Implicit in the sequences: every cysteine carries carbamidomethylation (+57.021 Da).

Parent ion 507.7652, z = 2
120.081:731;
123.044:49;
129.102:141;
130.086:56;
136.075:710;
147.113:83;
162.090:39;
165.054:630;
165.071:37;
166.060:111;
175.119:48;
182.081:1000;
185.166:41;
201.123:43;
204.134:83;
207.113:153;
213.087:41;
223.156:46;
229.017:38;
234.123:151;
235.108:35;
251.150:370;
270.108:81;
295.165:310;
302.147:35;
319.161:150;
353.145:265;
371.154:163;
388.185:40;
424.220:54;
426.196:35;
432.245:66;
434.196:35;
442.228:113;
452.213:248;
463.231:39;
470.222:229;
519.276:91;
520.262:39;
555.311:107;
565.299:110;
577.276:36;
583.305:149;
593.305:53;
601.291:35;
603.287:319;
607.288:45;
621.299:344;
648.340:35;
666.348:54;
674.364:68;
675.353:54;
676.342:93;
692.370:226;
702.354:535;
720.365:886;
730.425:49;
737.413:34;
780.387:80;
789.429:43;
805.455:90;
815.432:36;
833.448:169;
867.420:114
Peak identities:
182.08 y(1)
295.17 y(2)
251.15 b(2)
463.23 b(4)
621.30 b(6)
720.37 b(7)
833.45 b(8)
603.29 b(6)-H2O
302.15 b(6)-H2O^2+
702.35 b(7)-H2O
815.43 b(8)-H2O
223.16 a(2)
593.31 a(6)
692.37 a(7)
805.46 a(8)
201.12 internal-TV
213.09 internal-PD
270.11 internal-PDG
371.15 internal-PDGT
470.22 internal-PDGTV
583.31 internal-PDGTVL
136.08 imm(Y)
Peptide matches:
- LHPDGTVLY 0.99
Mods: none
Error: -2.3 ppm
Cleavages seen: 5 of 8
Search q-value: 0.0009
Observed mass: 1013.516 Da
Peptide ends: one end was not made by the enzyme
Order taken from the database: L1-H2, P3-D4, G5-T6

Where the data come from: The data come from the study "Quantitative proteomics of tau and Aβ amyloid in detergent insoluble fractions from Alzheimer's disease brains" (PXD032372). The sample comes from Homo sapiens. Experimental condition: material: frontal cortex; clinical group: Alzheimer's disease. For digestion, trypsin was used. Recorded with HCD fragmentation (instrument: Orbitrap Eclipse).